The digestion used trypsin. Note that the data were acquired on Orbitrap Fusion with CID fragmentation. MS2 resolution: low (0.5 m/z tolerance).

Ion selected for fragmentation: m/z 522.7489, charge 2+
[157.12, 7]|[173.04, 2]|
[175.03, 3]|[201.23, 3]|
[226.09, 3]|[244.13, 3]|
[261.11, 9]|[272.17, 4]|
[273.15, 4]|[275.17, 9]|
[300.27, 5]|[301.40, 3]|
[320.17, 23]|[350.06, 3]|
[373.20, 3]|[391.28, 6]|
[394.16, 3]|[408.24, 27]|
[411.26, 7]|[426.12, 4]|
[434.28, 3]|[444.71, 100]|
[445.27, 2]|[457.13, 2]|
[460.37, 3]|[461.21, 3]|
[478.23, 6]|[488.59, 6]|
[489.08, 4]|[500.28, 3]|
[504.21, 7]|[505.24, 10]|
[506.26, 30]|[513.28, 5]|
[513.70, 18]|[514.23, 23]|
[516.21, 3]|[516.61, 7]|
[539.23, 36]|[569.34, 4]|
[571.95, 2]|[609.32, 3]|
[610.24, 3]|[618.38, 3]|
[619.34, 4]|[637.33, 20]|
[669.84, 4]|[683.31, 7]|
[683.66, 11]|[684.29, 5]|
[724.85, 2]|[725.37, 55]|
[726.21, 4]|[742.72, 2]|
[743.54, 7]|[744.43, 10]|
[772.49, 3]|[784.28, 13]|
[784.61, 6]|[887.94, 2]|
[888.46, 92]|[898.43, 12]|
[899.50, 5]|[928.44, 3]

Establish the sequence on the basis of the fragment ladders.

The precursor is at m/z 522.7489, its charge is 2+, and its neutral mass is 1043.483 Da.

y ladder (C-terminus first), start = water + proton (19.018):
y2 261.11: +242.09 = a gap (could be E + L/I, or K/Q + N, in either order)
y3 408.24: +147.13 = F
y4 539.23: +130.99 = M
y5 725.37: +186.14 = W
y6 888.46: +163.09 = Y
Last y ion to MH+: 156.03 = a gap (could be R, or G + V, in either order)

b series, N-terminal end first, starting from the mass of a proton (1.007):
b(n) 157.12: +156.11 = a gap (could be R, or G + V, in either order)
b(n) 320.17: +163.05 = Y
b(n) 506.26: +186.09 = W
b(n) 637.33: +131.07 = M
b(n) 784.28: +146.95 = F
b(n) 898.43: +114.15 = N
Interval from the last b ion to the full peptide (MH+ less H2O): 128.05 = K/Q

These steps get as far as [gap 156.11]YWMFN(K/Q), leaving the gaps open.

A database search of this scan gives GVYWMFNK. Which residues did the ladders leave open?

- GV: calculated 156.090, observed 156.11
Its calculated mass is 1043.490 Da, and the precursor gives 1043.483.

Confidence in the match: 99%
Matched peaks:
y2 +NK: 261.11
y3 +F: 408.24
y4 +M: 539.23
y5 +W: 725.37
y6 +Y: 888.46
y6^2+: 444.71
b2 +GV: 157.12
b3 +Y: 320.17
b4 +W: 506.26
b5 +M: 637.33
b6 +F: 784.28
b7 +N: 898.43
y2-NH3: 244.13
y3-NH3: 391.28
b5-H2O: 619.34
a4: 478.23
a5: 609.32
precursor-H2O^2+: 513.70
y5 iso1: 726.21
b7 iso1: 899.50